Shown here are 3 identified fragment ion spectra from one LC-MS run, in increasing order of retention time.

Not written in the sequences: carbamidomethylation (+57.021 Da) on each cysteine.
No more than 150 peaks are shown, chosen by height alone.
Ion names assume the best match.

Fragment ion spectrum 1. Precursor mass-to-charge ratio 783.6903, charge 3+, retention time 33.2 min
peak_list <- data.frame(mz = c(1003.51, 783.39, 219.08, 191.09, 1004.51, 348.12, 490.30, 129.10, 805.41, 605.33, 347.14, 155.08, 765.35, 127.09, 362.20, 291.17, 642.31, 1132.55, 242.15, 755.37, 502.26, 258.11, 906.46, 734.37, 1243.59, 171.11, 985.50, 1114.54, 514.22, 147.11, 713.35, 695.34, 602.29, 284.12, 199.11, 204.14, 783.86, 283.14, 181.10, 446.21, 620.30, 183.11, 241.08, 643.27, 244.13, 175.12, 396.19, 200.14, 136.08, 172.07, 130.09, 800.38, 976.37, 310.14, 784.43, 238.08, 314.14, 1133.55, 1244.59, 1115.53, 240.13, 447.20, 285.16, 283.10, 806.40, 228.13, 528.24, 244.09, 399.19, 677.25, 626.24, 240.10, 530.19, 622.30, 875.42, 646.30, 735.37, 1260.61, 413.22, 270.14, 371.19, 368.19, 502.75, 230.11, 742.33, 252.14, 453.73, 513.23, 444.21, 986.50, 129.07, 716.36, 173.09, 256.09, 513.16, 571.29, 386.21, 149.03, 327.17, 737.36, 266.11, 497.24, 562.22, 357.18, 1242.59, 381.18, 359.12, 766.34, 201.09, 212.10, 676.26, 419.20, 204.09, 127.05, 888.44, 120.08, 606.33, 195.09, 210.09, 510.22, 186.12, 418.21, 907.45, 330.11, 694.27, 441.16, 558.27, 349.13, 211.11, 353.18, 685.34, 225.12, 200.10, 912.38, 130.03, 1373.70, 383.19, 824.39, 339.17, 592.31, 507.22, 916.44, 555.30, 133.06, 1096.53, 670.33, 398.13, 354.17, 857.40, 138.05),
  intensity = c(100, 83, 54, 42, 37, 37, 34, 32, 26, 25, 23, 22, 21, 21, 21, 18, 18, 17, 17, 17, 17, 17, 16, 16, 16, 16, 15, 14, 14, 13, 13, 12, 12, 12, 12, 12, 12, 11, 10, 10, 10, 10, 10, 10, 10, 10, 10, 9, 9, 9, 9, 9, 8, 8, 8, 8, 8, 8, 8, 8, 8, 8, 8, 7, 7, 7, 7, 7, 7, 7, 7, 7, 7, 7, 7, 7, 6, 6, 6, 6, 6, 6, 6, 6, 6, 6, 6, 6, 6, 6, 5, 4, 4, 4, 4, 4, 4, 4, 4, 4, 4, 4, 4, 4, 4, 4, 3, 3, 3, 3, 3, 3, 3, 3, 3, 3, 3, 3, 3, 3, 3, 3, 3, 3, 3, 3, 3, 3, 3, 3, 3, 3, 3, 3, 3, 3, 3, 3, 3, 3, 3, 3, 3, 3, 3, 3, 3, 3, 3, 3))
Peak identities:
129.10	y1-H2O
130.09	y1-NH3
147.11	y1
155.08	b2-CH4SO
171.11	PT-CO internal
172.07	GN internal
173.09	y4-NH3 2+
181.10	PT-H2O internal
186.12	y2-H2O
191.09	a2
199.11	PT internal
200.14	KA internal
201.09	AQ[Deamidated] internal
204.14	y2
219.08	b2
228.13	NL internal
230.11	QE-CO internal
240.10	QE-H2O internal
242.15	LQ internal
244.09	DQ internal
244.13	DK internal
252.14	PTA-H2O internal
258.11	QE internal
270.14	PTA internal
284.12	b3-CH4SO
285.16	GNL internal
291.17	y3
330.11	b3-H2O
348.12	b3
353.18	LQE-H2O internal
359.12	DDQ internal
362.20	y4
371.19	LQE internal
383.19	b4-CH4SO
399.19	EPTA internal
413.22	QGNL internal
419.20	a4
444.21	AEDK internal
447.20	b4
453.73	y9 2+
490.30	y5
502.26	y10 2+
514.22	PTAED internal
558.27	y11-NH3 2+
562.22	b5
605.33	y6
606.33	y6 M+1
622.30	y12-NH3 2+
642.31	PTAEDK internal
677.25	b6
716.36	y7-H2O
734.37	y7
735.37	y14-H2O 2+
805.41	y8
888.44	y9-H2O
906.46	y9
912.38	b9-CH4SO
976.37	b9
985.50	y10-H2O
986.50	y10-H2O M+1
1003.51	y10
1004.51	y10 M+1
1114.54	y11-H2O
1132.55	y11
1133.55	y11 M+1
1242.59	y12-H2O
1243.59	y12-NH3
1244.59	y12-NH3 M+1
1260.61	y12
1373.70	y13
Candidate sequences:
1. M[Oxidation]AQ[Deamidated]VDDQGNLQEPTAEDKASGK, probability 85%
2. M[Oxidation]AQVDDQGN[Deamidated]LQEPTAEDKASGK, probability 10%
The doubt is over which residue is modified.
Elemental formula: C94H153N27O41S
Theoretical neutral mass: 2348.0438 Da
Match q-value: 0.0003
Protein match: Flagellar filament outer layer protein (flaA, Q73M00)

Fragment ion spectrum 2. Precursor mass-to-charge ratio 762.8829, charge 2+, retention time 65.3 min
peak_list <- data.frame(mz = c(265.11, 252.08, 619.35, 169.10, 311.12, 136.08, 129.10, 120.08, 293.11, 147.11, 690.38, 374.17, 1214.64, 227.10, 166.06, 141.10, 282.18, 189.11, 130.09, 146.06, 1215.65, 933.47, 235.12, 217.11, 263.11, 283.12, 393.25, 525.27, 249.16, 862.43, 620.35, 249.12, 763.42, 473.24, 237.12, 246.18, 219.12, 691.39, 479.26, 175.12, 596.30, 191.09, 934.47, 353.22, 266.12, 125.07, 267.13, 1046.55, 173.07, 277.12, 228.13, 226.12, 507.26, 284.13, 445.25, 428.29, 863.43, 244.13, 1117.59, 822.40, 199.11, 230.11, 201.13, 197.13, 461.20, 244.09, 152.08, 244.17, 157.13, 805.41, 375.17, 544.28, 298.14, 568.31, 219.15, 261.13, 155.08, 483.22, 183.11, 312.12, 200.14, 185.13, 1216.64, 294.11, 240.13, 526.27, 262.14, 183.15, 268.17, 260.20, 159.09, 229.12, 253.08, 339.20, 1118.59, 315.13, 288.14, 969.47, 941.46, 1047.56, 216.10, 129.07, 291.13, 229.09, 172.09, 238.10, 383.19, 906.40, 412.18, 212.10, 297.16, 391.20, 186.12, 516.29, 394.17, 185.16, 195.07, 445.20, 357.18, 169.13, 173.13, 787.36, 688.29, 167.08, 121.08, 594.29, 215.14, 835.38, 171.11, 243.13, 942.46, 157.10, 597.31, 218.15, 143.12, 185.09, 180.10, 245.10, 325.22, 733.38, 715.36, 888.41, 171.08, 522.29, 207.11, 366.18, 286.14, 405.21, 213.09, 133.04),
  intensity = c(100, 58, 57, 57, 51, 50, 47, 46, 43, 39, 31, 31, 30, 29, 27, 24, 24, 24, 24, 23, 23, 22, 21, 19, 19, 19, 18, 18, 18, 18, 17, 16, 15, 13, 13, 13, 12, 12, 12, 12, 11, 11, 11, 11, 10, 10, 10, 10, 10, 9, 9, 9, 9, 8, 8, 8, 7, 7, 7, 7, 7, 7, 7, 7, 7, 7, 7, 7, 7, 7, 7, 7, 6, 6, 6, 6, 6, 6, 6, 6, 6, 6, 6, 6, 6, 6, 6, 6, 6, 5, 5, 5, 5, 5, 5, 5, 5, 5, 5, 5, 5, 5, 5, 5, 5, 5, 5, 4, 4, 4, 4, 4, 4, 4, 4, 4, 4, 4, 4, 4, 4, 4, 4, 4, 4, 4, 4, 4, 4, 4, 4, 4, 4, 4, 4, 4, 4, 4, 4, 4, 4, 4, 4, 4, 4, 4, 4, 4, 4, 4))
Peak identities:
120.08	imm F
121.08	imm F M+1
129.10	y1-H2O
130.09	y1-NH3
146.06	a1
147.11	y1
244.09	AGD internal
246.18	y2
282.18	PAI internal
283.12	a2
284.13	DAP internal
293.11	b2-H2O
294.11	b2-H2O M+1
298.14	APE internal
311.12	b2
312.12	b2 M+1
315.13	AGDA internal
353.22	PAIA internal
357.18	IAGD internal
374.17	PEF internal
375.17	PEF internal M+1
393.25	y3
461.20	b4-H2O
473.24	PEFV internal
522.29	y4
525.27	PAIAGD internal
526.27	PAIAGD internal M+1
619.35	y5
620.35	y5 M+1
690.38	y6
691.39	y6 M+1
805.41	y7
835.38	b8
862.43	y8
863.43	y8 M+1
888.41	b9-H2O
933.47	y9
934.47	y9 M+1
1046.55	y10
1047.56	y10 M+1
1117.59	y11
1118.59	y11 M+1
1214.64	y12
1215.65	y12 M+1
1216.64	y12 M+2
Candidate sequences:
1. [Delta:H(2)C(2)]-M[Oxidation]HPAIAGDAPEFVK, probability 85%
2. other, probability 15%
Theoretical neutral mass: 1523.7443 Da
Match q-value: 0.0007
Protein match: Pyruvate ferredoxin/flavodoxin oxidoreductase family protein (TDE_0665, Q73PY0)

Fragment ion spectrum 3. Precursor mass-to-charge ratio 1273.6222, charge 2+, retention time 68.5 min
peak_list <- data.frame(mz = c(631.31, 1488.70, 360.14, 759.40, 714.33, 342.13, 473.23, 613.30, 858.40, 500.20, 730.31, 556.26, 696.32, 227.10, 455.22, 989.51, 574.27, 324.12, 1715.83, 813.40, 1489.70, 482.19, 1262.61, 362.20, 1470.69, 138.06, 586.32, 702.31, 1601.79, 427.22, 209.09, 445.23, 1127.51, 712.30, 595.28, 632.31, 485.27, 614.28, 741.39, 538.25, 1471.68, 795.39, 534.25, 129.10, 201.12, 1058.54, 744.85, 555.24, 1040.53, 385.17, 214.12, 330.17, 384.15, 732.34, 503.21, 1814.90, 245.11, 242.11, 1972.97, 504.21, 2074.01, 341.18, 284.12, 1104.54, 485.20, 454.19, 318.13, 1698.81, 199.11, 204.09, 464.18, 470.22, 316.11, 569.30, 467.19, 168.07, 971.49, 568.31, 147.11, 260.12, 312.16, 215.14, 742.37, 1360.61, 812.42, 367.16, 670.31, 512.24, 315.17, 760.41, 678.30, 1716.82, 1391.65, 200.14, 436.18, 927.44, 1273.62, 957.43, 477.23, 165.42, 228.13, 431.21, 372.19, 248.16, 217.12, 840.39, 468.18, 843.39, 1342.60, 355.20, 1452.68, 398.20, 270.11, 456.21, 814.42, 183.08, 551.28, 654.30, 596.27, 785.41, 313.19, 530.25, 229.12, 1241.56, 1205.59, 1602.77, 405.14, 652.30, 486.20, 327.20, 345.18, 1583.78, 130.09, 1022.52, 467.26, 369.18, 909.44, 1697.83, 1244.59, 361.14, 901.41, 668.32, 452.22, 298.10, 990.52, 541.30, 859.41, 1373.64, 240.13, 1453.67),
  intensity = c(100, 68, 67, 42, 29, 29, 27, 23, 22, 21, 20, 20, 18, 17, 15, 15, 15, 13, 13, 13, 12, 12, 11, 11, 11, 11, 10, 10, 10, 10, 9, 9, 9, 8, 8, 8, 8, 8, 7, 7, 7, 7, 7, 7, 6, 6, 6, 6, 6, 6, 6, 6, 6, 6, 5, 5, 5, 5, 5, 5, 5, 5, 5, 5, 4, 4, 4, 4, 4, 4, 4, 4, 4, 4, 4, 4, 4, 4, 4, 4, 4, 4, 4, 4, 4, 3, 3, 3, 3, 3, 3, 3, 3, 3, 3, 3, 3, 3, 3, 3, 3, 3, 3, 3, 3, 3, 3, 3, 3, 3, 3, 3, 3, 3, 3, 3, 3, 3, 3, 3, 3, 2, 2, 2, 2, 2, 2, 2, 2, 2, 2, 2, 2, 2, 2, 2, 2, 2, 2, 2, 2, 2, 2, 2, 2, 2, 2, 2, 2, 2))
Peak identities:
129.10	y1-H2O
130.09	y1-NH3
147.11	y1
200.14	NL-CO internal
201.12	TV internal
214.12	VN internal
215.14	IT internal
217.12	a2
227.10	b2-H2O
228.13	NL internal
229.12	DI internal
242.11	TGT-H2O internal
245.11	b2
248.16	y2
260.12	TGT internal
270.11	PGD internal
284.12	PEG internal
312.16	TDI-H2O internal
315.17	TVN internal
327.20	VNL internal
330.17	TDI internal
342.13	b3-H2O
345.18	y3-NH3
360.14	b3
361.14	b3 M+1
362.20	y3
372.19	GTVN internal
384.15	PGDN internal
385.17	PEGT internal
398.20	KPGD internal
405.14	GTDM internal
431.21	TDIT internal
445.23	a4
455.22	b4-H2O
473.23	b4
477.23	y4
485.20	PGDNT internal
500.20	PEGTD internal
534.25	y5
556.26	b5-H2O
574.27	b5
613.30	y6-H2O
614.28	y6-NH3
631.31	y6
632.31	y6 M+1
696.32	y13 2+
714.33	b7-H2O
732.34	b7
741.39	y7-H2O
742.37	y7-NH3
744.85	y14 2+
759.40	y7
760.41	y7 M+1
813.40	b8-H2O
927.44	b9-H2O
971.49	y9-H2O
989.51	y9
990.52	y9 M+1
1040.53	b10-H2O
1058.54	b10
1104.54	y10
1205.59	y11
1244.59	y12-H2O
1262.61	y12
1273.62	precursor 2+
1373.64	y13-H2O
1391.65	y13
1470.69	y14-H2O
1471.68	y14-NH3
1488.70	y14
1489.70	y14 M+1
1583.78	y15-H2O
1601.79	y15
1697.83	y16-H2O
1698.81	y16-NH3
1715.83	y16
1716.82	y16 M+1
1814.90	y17
1972.97	y19
2074.01	y20
Candidate sequences:
1. [Acetyl]-TTDITGTVNLPEGTDMVKPGDNTK, probability 90%
Elemental formula: C106H176N28O42S
Theoretical neutral mass: 2545.2218 Da
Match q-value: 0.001
Protein match: Elongation factor Tu (tuf, Q73PN3)

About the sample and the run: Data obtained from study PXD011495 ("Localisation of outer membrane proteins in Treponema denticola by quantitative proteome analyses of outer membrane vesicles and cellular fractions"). Sample organism: Treponema denticola ATCC 35405. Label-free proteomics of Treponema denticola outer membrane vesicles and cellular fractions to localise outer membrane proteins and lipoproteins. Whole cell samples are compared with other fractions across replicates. SDS-PAGE for 6 min, in-gel trypsin digestion, Orbitrap (Q Exactive) LC-MS/MS, label-free quantification with MaxQuant. Conditions of this sample: strain: ATCC 35405. Proteolytic enzyme: trypsin. Recorded with HCD fragmentation (instrument: Q Exactive).